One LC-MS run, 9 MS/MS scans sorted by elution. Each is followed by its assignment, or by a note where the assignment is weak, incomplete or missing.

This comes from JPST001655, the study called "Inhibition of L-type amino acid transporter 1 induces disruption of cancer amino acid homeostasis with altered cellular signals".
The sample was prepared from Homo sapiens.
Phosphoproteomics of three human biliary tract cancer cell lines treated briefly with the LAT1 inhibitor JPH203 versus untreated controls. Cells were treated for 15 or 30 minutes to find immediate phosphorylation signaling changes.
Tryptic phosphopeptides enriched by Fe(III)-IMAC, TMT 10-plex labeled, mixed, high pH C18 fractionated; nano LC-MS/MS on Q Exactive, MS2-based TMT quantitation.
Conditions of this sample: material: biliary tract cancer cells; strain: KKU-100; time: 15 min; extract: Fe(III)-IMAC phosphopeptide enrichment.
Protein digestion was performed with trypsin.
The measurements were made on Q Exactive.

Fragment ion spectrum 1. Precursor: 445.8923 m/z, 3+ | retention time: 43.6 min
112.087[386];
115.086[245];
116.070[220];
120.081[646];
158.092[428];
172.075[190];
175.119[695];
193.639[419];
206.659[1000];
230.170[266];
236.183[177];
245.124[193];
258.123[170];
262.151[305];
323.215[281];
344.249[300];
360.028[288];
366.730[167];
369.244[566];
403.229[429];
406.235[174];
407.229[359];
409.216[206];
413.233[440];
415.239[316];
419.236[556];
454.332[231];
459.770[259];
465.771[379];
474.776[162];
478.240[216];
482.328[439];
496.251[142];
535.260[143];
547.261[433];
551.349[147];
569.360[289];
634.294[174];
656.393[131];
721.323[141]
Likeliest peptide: [TMT6plex]-RISSS[Phospho]SFSR, probability 0.35; else [TMT6plex]-RISS[Phospho]SSFSR, probability 0.15; else [TMT6plex]-RISSSS[Phospho]FSR, probability 0.10; else [TMT6plex]-RIS[Phospho]SSSFSR, probability 0.05
Interpreted peaks under the best match:
mz,ion
112.087,imm. R-NH3
120.081,imm. F
158.092,y1-NH3
175.119,y1
193.639,b1++
230.170,cleaved tag
245.124,y2-NH3
262.151,y2
409.216,y3
413.233,p-H3PO4+++
415.239,b6-H3PO4++
478.240,y4-H2O
482.328,b2-NH3
496.251,y4
569.360,b3-NH3
656.393,b4-NH3

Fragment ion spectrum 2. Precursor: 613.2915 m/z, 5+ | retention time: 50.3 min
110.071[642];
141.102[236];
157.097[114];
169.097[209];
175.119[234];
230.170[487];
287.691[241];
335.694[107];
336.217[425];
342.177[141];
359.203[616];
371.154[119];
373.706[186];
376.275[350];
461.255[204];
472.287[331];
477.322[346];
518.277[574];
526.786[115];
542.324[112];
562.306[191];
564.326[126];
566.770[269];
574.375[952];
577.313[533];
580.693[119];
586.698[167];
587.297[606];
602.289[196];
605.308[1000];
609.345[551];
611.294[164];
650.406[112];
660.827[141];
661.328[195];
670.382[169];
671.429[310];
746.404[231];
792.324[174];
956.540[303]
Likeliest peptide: [TMT6plex]-SGSGSVGN[Deamidated]GS[Phospho]SRYSPSQNSPIHHIPSR, probability 0.25; else [TMT6plex]-SGSGSVGNGSSRYSPSQNS[Phospho]PIHHIPSR picked at isotope +1, probability 0.25; else [TMT6plex]-SGSGSVGNGSSRYS[Phospho]PSQNSPIHHIPSR picked at isotope +1, probability 0.10; else [TMT6plex]-SGSGSVGNGSSRYSPS[Phospho]QNSPIHHIPSR picked at isotope +1, probability 0.10
Interpreted peaks under the best match:
mz,ion
110.071,imm. H
157.097,int. VG
175.119,y1
230.170,cleaved tag
342.177,y3-NH3
359.203,y3
373.706,y6++
461.255,b3
472.287,y4
518.277,b4
577.313,a5
587.297,b5-H2O
605.308,b5
609.345,y5
746.404,y6
956.540,y8

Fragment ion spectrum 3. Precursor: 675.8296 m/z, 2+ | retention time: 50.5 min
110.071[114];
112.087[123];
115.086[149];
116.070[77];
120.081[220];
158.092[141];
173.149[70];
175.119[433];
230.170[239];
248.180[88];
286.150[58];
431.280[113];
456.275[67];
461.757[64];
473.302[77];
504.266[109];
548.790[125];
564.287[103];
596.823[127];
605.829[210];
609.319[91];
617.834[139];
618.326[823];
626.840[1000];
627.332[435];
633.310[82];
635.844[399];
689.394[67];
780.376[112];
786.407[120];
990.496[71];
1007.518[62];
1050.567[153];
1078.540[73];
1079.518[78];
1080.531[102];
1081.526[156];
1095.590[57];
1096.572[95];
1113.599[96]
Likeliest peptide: [TMT6plex]-SRFS[Phospho]GGFGAR, probability 0.99
Modifications: a TMT 6/10/11-plex tag on the N-terminus and phosphorylation on S4 | Calculated mass: 1349.6444 Da | Backbone bonds with an ion: 3 of 9 | Source protein: ATP-dependent RNA helicase DDX3X (DDX3X, O00571)
Interpreted peaks:
mz,ion
112.087,imm. R-NH3
120.081,imm. F
158.092,y1-NH3
175.119,y1
230.170,cleaved tag
286.150,y3-NH3
456.275,b2-NH3
473.302,b2
504.266,b8-H3PO4++
564.287,y6
626.840,p-H3PO4++
633.310,y7-H3PO4
689.394,b4-H3PO4
780.376,y8-H3PO4
1007.518,b8-H3PO4

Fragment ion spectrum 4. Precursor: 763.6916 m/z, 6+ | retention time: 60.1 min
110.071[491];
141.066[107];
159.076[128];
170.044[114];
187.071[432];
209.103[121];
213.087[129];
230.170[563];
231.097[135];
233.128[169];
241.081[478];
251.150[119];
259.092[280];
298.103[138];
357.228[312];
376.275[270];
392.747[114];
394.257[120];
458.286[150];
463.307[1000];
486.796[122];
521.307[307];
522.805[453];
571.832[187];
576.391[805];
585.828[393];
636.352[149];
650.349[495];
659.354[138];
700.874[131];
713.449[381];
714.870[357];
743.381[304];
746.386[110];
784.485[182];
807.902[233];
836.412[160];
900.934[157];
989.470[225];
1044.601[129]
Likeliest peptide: [TMT6plex]-K[TMT6plex]AEQGS[Phospho]EEEGEGEEEEEEGGESK[TMT6plex]ADDPYAHLSK[TMT6plex] picked at isotope +1, probability 0.99
Modifications: a TMT 6/10/11-plex tag on the N-terminus, a TMT 6/10/11-plex tag on K1, phosphorylation on S6, a TMT 6/10/11-plex tag on K23 and a TMT 6/10/11-plex tag on K33 | Calculated mass: 4575.1109 Da | Backbone bonds with an ion: 10 of 32 | Source protein: ATP-binding cassette sub-family F member 1 (ABCF1, Q8NE71)
Interpreted peaks:
mz,ion
110.071,imm. H
159.076,int. EG-CO
187.071,int. EG
209.103,int. AH
213.087,int. DP
230.170,cleaved tag
231.097,int. EE-CO
241.081,int. EE-H2O
251.150,int. HL
259.092,int. EE
357.228,y4++
376.275,y1
392.747,y5++
394.257,b3++
458.286,b4++
463.307,y2
486.796,b5++
521.307,b6-H3PO4++
522.805,y7++
576.391,y3
585.828,b7-H3PO4++
650.349,b8-H3PO4++
659.354,y14+++
713.449,y4
714.870,b9-H3PO4++
743.381,b10-H3PO4++
784.485,y5
807.902,b11-H3PO4++
836.412,b12-H3PO4++
900.934,b13-H3PO4++
1044.601,y7

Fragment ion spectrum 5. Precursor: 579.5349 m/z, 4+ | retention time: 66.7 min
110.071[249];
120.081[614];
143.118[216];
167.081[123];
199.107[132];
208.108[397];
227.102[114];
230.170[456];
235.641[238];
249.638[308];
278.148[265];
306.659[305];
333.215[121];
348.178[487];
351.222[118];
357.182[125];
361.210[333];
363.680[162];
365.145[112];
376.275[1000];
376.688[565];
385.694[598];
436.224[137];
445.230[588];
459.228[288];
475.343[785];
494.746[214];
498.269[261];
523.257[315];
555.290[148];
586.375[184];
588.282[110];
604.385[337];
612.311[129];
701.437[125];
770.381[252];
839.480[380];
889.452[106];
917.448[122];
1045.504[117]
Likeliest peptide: [TMT6plex]-MHGGTGFAGIDSSS[Phospho]PEVK[TMT6plex], probability 0.60; else [TMT6plex]-MHGGTGFAGIDS[Phospho]SSPEVK[TMT6plex], probability 0.20; else [TMT6plex]-MHGGTGFAGIDSS[Phospho]SPEVK[TMT6plex], probability 0.15
Source protein: Poly(rC)-binding protein 1 (PCBP1, Q15365)
Interpreted peaks under the best match:
mz,ion
110.071,imm. H
120.081,imm. F
199.107,int. PE-CO
227.102,int. PE
230.170,cleaved tag
249.638,b2++
278.148,b3++
306.659,b4++
333.215,a1
348.178,b5-H2O++
351.222,y4++
357.182,b5++
361.210,b1
376.275,y1
376.688,b6-H2O++
385.694,b6++
459.228,b7++
475.343,y2
494.746,b8++
498.269,b2
523.257,b9++
555.290,b3
586.375,y3-H2O
604.385,y3
612.311,b4
701.437,y4
770.381,b6
889.452,a7
917.448,b7
1045.504,b9

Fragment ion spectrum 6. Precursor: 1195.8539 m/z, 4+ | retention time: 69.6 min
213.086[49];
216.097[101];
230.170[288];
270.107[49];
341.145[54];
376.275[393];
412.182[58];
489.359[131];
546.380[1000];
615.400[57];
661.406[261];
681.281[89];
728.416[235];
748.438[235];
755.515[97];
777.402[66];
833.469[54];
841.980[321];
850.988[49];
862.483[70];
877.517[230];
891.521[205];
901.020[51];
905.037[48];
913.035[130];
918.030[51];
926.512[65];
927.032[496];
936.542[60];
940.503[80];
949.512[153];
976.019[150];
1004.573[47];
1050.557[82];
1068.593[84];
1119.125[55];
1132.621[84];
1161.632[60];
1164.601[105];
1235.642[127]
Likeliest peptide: [TMT6plex]-VK[TMT6plex]STRPGSSDINVAPGEQGPDQEET[Phospho]NTLVANTSNSN[Deamidated]GLK[TMT6plex], probability 0.70; else [TMT6plex]-VK[TMT6plex]S[Phospho]TRPGSSDINVAPGEQGPDQEETNTLVANTSNSNGLK[TMT6plex] picked at isotope +1, probability 0.10; else [TMT6plex]-VK[TMT6plex]STRPGS[Phospho]SDINVAPGEQGPDQEETNTLVANTSNSNGLK[TMT6plex] picked at isotope +1, probability 0.05
Source protein: Proton-coupled zinc antiporter SLC30A1 (SLC30A1, Q9Y6M5)
Interpreted peaks under the best match:
mz,ion
213.086,int. PD
216.097,int. NT
230.170,cleaved tag
270.107,int. GPD
341.145,int. PDQ
376.275,y1
412.182,int. PGEQ
489.359,y2
546.380,y3
661.406,y4
728.416,b10-H2O++
748.438,y5
755.515,b3-H2O
841.980,b12-H2O++
850.988,b12++
862.483,y6
891.521,b13-H2O++
927.032,b14-H2O++
949.512,y7
1050.557,y8
1068.593,b17-H2O++
1132.621,b18-H2O++
1161.632,b19-NH3++
1164.601,y9
1235.642,y10

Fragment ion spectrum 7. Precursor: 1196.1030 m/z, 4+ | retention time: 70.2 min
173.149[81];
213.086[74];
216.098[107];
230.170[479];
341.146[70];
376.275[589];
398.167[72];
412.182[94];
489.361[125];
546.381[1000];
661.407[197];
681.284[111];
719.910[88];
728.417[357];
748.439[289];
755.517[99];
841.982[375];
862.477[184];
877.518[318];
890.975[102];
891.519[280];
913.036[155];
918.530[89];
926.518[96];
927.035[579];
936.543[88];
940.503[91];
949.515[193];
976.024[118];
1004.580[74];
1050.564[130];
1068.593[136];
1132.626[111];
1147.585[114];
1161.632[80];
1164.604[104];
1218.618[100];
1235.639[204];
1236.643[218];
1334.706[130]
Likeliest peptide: [TMT6plex]-VK[TMT6plex]S[Phospho]TRPGSSDINVAPGEQGPDQEETNTLVANTSNSN[Deamidated]GLK[TMT6plex] picked at isotope +1, probability 0.90
Modifications: a TMT 6/10/11-plex tag on the N-terminus, a TMT 6/10/11-plex tag on K2, phosphorylation on S3, deamidation on N36 and a TMT 6/10/11-plex tag on K39 | Calculated mass: 4779.3809 Da | Backbone bonds with an ion: 14 of 38 | Source protein: Proton-coupled zinc antiporter SLC30A1 (SLC30A1, Q9Y6M5)
Interpreted peaks:
mz,ion
213.086,int. PD
216.098,int. TN
230.170,cleaved tag
341.146,int. PDQ
376.275,y1
398.167,int. QGPD
412.182,int. PGEQ
489.361,y2
546.381,y3
661.407,y4
728.417,b10-H3PO4++
748.439,y5
755.517,b3-H3PO4
841.982,b12-H3PO4++
862.477,y6
890.975,b12++
891.519,b13-H3PO4++
927.035,b14-H3PO4++
940.503,b13++
949.515,y7
976.024,b14++
1050.564,y8
1068.593,b17-H3PO4++
1132.626,b18-H3PO4++
1147.585,y9-NH3
1164.604,y9
1218.618,y10-NH3
1235.639,y10
1236.643,y10 isotope
1334.706,y11

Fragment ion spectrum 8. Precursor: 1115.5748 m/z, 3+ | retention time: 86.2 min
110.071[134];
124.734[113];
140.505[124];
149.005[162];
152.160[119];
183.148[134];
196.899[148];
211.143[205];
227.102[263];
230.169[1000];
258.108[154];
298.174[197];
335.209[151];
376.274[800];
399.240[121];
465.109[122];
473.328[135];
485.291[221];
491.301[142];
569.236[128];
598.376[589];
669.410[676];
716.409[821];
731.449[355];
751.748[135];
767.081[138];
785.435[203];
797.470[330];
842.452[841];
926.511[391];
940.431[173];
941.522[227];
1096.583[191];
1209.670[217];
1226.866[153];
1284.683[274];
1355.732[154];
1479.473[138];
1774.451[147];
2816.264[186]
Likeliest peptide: [TMT6plex]-PSALAQETSLGAPEPLSGEQLVGS[Phospho]PQDK[TMT6plex], probability 0.90
Modifications: a TMT 6/10/11-plex tag on the N-terminus, phosphorylation on S24 and a TMT 6/10/11-plex tag on K28 | Calculated mass: 3343.6954 Da | Backbone bonds with an ion: 10 of 27 | Source protein: DNA excision repair protein ERCC-6-like (ERCC6L, Q2NKX8)
Interpreted peaks:
mz,ion
183.148,int. PL-CO
211.143,int. PL
227.102,int. PE
230.169,cleaved tag
258.108,int. QE
298.174,int. PLS
376.274,y1
485.291,b3
491.301,y2
598.376,b4
669.410,b5
716.409,y4
785.435,y5-H3PO4
797.470,b6
842.452,y6-H3PO4
926.511,b7
940.431,y6
941.522,y7-H3PO4
1096.583,b9-H2O
1209.670,b10-H2O
1355.732,b12

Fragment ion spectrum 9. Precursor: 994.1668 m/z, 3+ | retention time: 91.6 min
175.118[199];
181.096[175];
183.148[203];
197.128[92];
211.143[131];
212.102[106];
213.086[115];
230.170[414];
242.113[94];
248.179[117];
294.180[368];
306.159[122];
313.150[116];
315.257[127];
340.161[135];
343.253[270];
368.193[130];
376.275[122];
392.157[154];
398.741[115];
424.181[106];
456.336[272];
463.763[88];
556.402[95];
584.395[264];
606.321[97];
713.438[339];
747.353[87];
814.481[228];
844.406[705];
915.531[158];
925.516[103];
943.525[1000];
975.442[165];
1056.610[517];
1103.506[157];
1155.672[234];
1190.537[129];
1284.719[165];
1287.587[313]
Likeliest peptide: [TMT6plex]-LLQETELVEP[Oxidation]LT[Phospho]PSGAMPNQAQMR picked at isotope +2, probability 0.95
Modifications: a TMT 6/10/11-plex tag on the N-terminus, oxidation on P10 and phosphorylation on T12 | Calculated mass: 2977.4493 Da | Backbone bonds with an ion: 17 of 23 | Source protein: Receptor tyrosine-protein kinase erbB-2 (ERBB2, P04626)
Interpreted peaks:
mz,ion
175.118,y1
212.102,int. PN
230.170,cleaved tag
242.113,int. PSG
306.159,y2
313.150,int. PSGA
315.257,a1
340.161,int. PNQ
343.253,b1
392.157,int. LT[Phospho]P
456.336,b2
556.402,a3
584.395,b3
713.438,b4
747.353,y6
814.481,b5
844.406,y7
915.531,a6
925.516,b6-H2O
943.525,b6
975.442,y8
1056.610,b7
1103.506,y10
1155.672,b8
1190.537,y11
1284.719,b9
1287.587,y12